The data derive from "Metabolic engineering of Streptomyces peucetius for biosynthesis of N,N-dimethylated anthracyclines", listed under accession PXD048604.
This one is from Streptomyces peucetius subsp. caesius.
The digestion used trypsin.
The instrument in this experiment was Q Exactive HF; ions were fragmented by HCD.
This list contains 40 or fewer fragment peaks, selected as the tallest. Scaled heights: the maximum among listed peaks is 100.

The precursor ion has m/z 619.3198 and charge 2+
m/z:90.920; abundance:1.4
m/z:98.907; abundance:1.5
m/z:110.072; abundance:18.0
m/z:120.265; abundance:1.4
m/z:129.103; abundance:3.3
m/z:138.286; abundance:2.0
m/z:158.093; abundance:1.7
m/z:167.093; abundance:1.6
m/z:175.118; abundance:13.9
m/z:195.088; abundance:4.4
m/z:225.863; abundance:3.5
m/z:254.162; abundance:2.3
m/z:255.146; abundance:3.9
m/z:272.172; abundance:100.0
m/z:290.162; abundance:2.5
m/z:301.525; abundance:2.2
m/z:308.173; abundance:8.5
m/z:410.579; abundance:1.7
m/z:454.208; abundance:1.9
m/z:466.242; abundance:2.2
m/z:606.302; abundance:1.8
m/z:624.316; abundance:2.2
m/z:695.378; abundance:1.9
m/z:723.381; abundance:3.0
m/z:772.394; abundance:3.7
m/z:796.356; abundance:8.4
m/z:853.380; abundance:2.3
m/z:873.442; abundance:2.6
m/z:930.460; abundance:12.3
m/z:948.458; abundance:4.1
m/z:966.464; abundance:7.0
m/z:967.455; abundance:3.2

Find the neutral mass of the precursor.
First m/z − 1.00728, then × 2: 1236.625 Da.

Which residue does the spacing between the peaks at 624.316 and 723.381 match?
The distance between the peaks is 99.065, which fits the residue mass of valine (V), 99.068.

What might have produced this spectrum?
- IGHGTSAVQDPR [very high]

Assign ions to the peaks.
110.072 (Imm-H); 158.093 (y1-NH3); 167.093 (internal-GH-CO); 175.118 (y1); 195.088 (internal-GH); 254.162 (y2-H2O); 255.146 (y2-NH3); 272.172 (y2); 290.162 (b3-H2O); 308.173 (b3); 466.242 (b5); 606.302 (b7-H2O); 624.316 (b7); 723.381 (b8); 772.394 (y7); 873.442 (y8); 930.460 (y9); 948.458 (b10-H2O); 966.464 (b10)

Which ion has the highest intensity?
For m/z 272.172, the assignment is y2: the last 2 residues (PR), charge 1+.